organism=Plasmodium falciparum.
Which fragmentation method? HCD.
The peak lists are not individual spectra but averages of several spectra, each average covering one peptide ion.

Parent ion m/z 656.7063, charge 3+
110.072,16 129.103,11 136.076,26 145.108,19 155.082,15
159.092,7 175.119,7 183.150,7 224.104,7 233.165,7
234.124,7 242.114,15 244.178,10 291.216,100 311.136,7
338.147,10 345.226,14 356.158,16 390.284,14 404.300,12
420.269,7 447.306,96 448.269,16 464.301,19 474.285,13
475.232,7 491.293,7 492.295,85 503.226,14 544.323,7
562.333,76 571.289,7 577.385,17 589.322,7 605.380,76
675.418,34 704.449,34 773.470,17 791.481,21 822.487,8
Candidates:
1) [iTRAQ4plex]-VTFIVSPGSNFIDGVK[iTRAQ4plex] (0.99)
Modified residues: an iTRAQ 4-plex tag on the N-terminus and an iTRAQ 4-plex tag on K16; Bonds covered: 12 of 15; Taxon: Plasmodium falciparum
What each peak is:
| m/z | ion |
|---|---|
| 145.108 | cleaved tag |
| 155.082 | internal PG |
| 224.104 | internal SPG-H2O |
| 242.114 | internal SPG |
| 244.178 | b(1)+ |
| 291.216 | y(1)+ |
| 345.226 | b(2)+ |
| 356.158 | internal PGSN |
| 390.284 | y(2)+ |
| 447.306 | y(3)+ |
| 464.301 | a(3)+ |
| 474.285 | b(3)-H2O+ |
| 492.295 | b(3)+ |
| 503.226 | internal PGSNF |
| 544.323 | y(4)-H2O+ |
| 562.333 | y(4)+ |
| 577.385 | a(4)+ |
| 589.322 | y(10)++ |
| 605.380 | b(4)+ |
| 675.418 | y(5)+ |
| 704.449 | b(5)+ |
| 773.470 | b(6)-H2O+ |
| 791.481 | b(6)+ |
| 822.487 | y(6)+ |